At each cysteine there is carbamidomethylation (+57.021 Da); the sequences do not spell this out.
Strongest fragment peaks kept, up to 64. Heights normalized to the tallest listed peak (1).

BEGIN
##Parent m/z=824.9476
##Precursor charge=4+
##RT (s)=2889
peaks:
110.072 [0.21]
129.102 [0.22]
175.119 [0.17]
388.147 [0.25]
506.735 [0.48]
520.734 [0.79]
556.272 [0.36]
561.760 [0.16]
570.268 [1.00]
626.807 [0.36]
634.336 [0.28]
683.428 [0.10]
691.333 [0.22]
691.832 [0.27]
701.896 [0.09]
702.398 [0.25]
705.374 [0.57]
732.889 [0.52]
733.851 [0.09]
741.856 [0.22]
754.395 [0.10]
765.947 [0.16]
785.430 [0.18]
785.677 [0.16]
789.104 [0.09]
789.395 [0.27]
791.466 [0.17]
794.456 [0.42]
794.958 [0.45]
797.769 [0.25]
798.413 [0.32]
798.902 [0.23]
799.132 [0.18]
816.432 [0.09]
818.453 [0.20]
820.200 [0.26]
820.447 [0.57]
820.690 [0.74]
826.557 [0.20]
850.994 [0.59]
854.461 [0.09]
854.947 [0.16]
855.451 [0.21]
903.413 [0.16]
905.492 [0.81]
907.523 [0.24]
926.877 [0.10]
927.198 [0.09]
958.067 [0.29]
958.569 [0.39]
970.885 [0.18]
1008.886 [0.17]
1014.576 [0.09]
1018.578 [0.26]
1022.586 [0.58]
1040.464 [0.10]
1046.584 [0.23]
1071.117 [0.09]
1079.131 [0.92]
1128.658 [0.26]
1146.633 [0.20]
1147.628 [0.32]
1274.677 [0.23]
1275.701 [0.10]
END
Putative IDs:
  GTNDMKQQHVIETLIGKKQQISLATQMVR at M+1 (prob. 0.90)
Formula: C140H243N43O44S2
Bond coverage: 20 of 28
From protein: T-complex protein 1 subunit epsilon (CCT5, P48643)
Neutral mass: 3295.761 Da (M+1 peak)
Identified fragments: 570.268 (b_10²⁺), 1079.131 (y_19²⁺), 905.492 (y_8), 520.734 (b_9²⁺), 850.994 (y_15²⁺), 1022.586 (y_18²⁺), 705.374 (y_6), 820.447 (precursor-NH3⁴⁺), 794.958 (y_14²⁺+i), 794.456 (y_14²⁺), 958.569 (y_17²⁺+i), 626.807 (b_11²⁺), 1147.628 (y_10+i), 958.067 (y_17²⁺), 634.336 (y_5), 691.832 (b_12²⁺+i), 789.395 (b_14-H2O²⁺), 1128.658 (y_20²⁺), 820.200 (precursor-H2O⁴⁺), 1018.578 (y_9), 797.769 (b_21³⁺), 388.147 (b_4), 702.398 (y_12²⁺+i), 1274.677 (y_11), 1046.584 (y_27³⁺), 741.856 (b_13²⁺), 691.333 (b_12²⁺), 855.451 (b_15²⁺+i), 110.072 (H immonium), 1146.633 (y_10), 818.453 (y_7), 175.119 (y_1), 854.947 (b_15²⁺), 765.947 (y_13²⁺), 903.413 (b_8), 561.760 (b_10-NH3²⁺), 1040.464 (b_9), 701.896 (y_12²⁺)

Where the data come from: The sample was taken from Homo sapiens. The digesting enzyme was trypsin. Note that fragmentation was by HCD.